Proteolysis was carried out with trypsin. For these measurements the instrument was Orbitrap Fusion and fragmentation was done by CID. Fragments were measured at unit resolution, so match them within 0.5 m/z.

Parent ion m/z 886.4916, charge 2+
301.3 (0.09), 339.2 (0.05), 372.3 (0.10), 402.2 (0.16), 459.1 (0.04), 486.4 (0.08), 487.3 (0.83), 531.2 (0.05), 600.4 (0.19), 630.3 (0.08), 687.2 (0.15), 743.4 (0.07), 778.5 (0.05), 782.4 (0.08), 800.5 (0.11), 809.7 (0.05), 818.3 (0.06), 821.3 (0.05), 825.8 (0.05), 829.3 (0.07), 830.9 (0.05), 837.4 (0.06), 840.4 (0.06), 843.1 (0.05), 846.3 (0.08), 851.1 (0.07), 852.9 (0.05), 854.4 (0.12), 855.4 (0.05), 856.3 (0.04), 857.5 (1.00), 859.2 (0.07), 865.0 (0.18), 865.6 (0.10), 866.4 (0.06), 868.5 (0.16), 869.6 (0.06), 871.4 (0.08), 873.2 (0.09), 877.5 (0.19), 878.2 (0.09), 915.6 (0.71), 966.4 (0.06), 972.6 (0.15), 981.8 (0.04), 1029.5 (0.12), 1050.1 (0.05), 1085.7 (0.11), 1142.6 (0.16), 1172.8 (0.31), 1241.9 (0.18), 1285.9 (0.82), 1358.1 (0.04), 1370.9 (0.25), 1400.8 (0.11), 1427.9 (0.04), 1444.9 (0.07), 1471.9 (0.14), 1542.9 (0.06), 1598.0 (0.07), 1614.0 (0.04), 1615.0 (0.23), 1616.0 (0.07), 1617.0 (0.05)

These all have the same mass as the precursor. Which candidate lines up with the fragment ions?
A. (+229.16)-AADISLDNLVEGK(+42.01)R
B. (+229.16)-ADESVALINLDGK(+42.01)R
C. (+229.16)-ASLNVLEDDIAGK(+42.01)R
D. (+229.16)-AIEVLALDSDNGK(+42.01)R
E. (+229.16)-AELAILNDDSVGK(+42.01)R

A ((+229.16)-AADISLDNLVEGK(+42.01)R). b and y ions matched: 25 for A, 10 for B, 6 for C, 6 for D and 8 for E.

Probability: 99%
Fragment ions:
- b1+, 301.3
- b2+, 372.3
- y3+, 402.2
- b3+, 487.3
- y4+, 531.2
- b4+, 600.4
- y5+, 630.3
- y6+, 743.4
- b6-H2O+, 782.4
- b6+, 800.5
- y7+, 857.5
- parent-H2O++, 877.5
- b7+, 915.6
- y8+, 972.6
- b8+, 1029.5
- y9+, 1085.7
- b9+, 1142.6
- y10+, 1172.8
- b10+, 1241.9
- y11+, 1285.9
- b11+, 1370.9
- y12+, 1400.8
- b12+, 1427.9
- y13+, 1471.9
- b13+, 1598.0